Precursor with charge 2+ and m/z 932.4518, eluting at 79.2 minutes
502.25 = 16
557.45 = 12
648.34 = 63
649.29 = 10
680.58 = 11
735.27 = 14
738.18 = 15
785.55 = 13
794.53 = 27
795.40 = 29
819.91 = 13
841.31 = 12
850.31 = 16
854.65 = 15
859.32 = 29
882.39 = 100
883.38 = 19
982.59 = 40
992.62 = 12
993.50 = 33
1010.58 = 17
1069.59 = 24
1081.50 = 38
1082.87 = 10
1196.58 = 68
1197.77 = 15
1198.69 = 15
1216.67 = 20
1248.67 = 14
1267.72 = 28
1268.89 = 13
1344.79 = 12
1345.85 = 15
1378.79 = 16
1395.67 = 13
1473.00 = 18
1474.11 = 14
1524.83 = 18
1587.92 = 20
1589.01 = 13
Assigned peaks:
m/z 648.34: y5
m/z 795.40: y6 +F
m/z 882.39: y7 +S
m/z 1010.58: y8 +Q
m/z 1081.50: y9 +A
m/z 1196.58: y10 +D
m/z 1267.72: y11 +A
m/z 1395.67: y12 +Q
m/z 1524.83: y13 +E
m/z 854.65: b8
m/z 982.59: b9 +Q
m/z 1069.59: b10 +S
m/z 1216.67: b11 +F
m/z 1344.79: b12 +K
m/z 1587.92: b14 +QD
m/z 794.53: b14++
m/z 502.25: y4-H2O
m/z 993.50: y8-NH3
m/z 649.29: y5 13C
m/z 883.38: y7 13C
m/z 1197.77: y10 13C
m/z 1268.89: y11 13C
m/z 1589.01: b14 13C
ID: ILIEQADAQSFKQDEE
Estimated probability: 99%
Mods: none | Molecular formula: C80H126N20O31 | Error: -0.4 ppm | Matched intensity: 72% | Bond coverage: 11 of 15 | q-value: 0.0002 | Source protein: Probable glutamate--tRNA ligase, cytoplasmic (gus1, O13775) | Taxon: Schizosaccharomyces pombe | Observed mass: 1862.889 Da

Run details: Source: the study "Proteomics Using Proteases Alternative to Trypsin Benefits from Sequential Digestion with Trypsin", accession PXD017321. Origin (species): Schizosaccharomyces pombe OY26. Sample details: strain: oy26; material: whole cell lysate; extract: in-gel digest with GluC. Digestion protease: Glu-C. Precursors were fragmented using CID; instrument: LTQ Orbitrap Elite. The fragment scans are low resolution (about ±0.5 m/z).